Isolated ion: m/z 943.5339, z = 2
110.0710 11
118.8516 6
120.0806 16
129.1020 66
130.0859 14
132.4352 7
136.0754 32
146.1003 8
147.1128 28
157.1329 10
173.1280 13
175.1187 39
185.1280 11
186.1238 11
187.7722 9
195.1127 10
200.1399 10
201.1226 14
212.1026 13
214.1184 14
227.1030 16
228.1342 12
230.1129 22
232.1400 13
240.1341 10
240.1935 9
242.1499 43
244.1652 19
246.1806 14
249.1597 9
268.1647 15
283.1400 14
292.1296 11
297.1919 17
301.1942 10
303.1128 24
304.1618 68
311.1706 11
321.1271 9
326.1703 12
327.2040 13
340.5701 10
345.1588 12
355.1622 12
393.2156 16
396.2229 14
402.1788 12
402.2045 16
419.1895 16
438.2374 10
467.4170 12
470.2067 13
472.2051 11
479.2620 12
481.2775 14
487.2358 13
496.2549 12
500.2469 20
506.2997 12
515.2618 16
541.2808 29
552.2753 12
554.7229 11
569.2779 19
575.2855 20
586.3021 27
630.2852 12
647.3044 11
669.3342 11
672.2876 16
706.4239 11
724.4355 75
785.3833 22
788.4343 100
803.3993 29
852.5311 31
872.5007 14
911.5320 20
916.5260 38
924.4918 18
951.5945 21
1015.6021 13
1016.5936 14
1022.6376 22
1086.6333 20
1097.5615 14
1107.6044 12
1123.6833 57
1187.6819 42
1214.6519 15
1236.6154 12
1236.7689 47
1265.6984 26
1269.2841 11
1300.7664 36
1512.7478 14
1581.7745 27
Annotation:
* 129.10 = y1-H2O
* 130.09 = y1-NH3
* 147.11 = y1
* 157.13 = a2
* 185.13 = b2
* 242.15 = b3
* 246.18 = y2
* 283.14 = PGQ internal
* 303.11 = GMN internal
* 327.20 = NVL internal
* 345.16 = MNV internal
* 393.22 = y3
* 396.22 = PGQL internal
* 402.18 = GMNV internal
* 470.21 = b5-NH3
* 487.24 = b5
* 506.30 = y4
* 569.28 = b6-NH3
* 586.30 = b6
* 724.44 = y7-CH4SO
* 788.43 = y7
* 852.53 = y8-CH4SO
* 911.53 = p-CH4SO++
* 916.53 = y8
* 951.59 = y9-CH4SO
* 1015.60 = y9
* 1022.64 = y10-CH4SO
* 1086.63 = y10
* 1123.68 = y11-CH4SO
* 1187.68 = y11
* 1236.77 = y12-CH4SO
* 1300.77 = y12
First choice: ALGMNVLTAVKPGQLM(+15.99)VK
Confidence in the match: 99%
Modifications: oxidation on M16
Calculated monoisotopic mass: 1885.0529 Da
Error: +0.2 ppm
Share of listed intensity explained: 47%
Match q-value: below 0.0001
Protein's organism: Prevotella intermedia
Neutral mass: 1885.053 Da

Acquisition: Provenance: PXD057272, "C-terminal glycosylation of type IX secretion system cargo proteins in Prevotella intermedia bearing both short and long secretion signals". The sample was sourced from Prevotella intermedia ATCC 25611 = DSM 20706. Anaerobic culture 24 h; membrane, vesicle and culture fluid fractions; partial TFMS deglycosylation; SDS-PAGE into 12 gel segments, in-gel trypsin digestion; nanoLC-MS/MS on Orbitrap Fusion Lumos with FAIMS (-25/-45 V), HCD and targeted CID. Peptides were generated by digestion with trypsin. The peptides were measured on Orbitrap Fusion Lumos.